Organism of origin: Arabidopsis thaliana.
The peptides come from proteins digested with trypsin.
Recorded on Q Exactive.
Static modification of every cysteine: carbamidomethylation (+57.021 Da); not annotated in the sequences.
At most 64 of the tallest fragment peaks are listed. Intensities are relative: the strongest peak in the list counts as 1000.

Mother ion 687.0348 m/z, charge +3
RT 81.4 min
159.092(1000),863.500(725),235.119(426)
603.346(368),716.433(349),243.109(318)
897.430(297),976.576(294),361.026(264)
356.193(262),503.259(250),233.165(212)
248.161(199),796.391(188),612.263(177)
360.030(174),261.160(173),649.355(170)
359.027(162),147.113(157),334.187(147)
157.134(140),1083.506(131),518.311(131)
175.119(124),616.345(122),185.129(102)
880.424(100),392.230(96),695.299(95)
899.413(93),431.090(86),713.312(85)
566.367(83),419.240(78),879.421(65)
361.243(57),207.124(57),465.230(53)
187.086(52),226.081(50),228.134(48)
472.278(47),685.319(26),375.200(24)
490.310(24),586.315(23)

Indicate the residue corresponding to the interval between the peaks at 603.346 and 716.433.
A gap of 113.087 fits leucine or isoleucine (L/I), residue mass 113.084.

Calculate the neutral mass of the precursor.
2058.083 Da, the result of (m/z minus 1.00728) times 3.

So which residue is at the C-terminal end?
K = lysine.

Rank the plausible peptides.
IAPHVMM(ox)TWIFLNQITK (highly likely, 90%); or IAPHVM(ox)MTWIFLNQITK (less likely, 10%)

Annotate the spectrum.
147.113 y1; 157.134 a2; 159.092 imm. W; 185.129 b2; 207.124 internal PH-CO; 228.134 internal LN; 233.165 internal IF-CO; 235.119 internal PH; 243.109 internal NQ; 248.161 y2; 261.160 internal IF; 334.187 internal PHV; 356.193 internal LNQ; 361.243 y3; 375.200 internal FLN; 419.240 b4; 465.230 internal PHVM; 472.278 y4-NH3; 503.259 internal FLNQ; 518.311 b5; 586.315 y5-NH3; 603.346 y5; 612.263 internal PHVMM(ox); 649.355 b6; 713.312 internal PHVMM(ox)T; 716.433 y6; 796.391 b7; 863.500 y7; 879.421 b8-H2O; 897.430 b8; 976.576 y8; 1083.506 b9